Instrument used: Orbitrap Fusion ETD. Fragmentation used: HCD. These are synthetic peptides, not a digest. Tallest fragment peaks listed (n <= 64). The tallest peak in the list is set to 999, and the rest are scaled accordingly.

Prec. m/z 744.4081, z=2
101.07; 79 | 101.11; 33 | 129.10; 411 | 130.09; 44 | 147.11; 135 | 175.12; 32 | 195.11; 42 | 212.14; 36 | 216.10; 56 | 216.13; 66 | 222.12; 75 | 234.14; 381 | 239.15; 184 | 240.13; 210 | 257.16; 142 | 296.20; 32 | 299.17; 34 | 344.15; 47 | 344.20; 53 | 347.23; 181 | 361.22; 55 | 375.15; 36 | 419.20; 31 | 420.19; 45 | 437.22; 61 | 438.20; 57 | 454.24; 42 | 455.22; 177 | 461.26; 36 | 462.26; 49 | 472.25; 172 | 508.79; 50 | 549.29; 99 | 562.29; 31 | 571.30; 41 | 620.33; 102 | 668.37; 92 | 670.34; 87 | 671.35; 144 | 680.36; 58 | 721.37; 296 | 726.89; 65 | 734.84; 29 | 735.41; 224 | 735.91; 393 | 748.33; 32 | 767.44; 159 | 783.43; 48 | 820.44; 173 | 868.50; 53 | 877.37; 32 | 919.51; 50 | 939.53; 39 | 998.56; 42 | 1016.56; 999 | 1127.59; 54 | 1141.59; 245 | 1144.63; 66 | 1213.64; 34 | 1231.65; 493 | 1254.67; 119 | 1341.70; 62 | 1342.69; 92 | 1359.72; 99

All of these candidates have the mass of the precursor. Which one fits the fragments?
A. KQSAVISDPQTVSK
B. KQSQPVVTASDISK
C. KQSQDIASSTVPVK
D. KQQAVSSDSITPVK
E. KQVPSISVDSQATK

Candidate B, KQSQPVVTASDISK.

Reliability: high, 99%
Labelled peaks:
y1 +K	147.11
y2 +S	234.14
y3 +I	347.23
y4 +D	462.26
y5 +S	549.29
y6 +A	620.33
y7 +T	721.37
y8 +V	820.44
y9 +V	919.51
y10 +P	1016.56
y10^2	508.79
y11 +Q	1144.63
y12 +S	1231.65
y13 +Q	1359.72
y13^2	680.36
b2 +KQ	257.16
b3 +S	344.20
b4 +Q	472.25
b6 +PV	668.37
b7 +V	767.44
b9 +TA	939.53
b11 +SD	1141.59
b11^2	571.30
b12 +I	1254.67
b13 +S	1341.70
b13^2	671.35
y1-18	129.10
y1-17	130.09
y2-18	216.13
y10-18	998.56
y11-17	1127.59
y12-18	1213.64
y13-17	1342.69
b2-18	239.15
b2-17	240.13
b4-18	454.24
b4-17	455.22
b9-18^2	461.26
b11-18^2	562.29
a1	101.11
QS internal	216.10
PVV internal	296.20
TASD internal	375.15
Imm-Q	101.07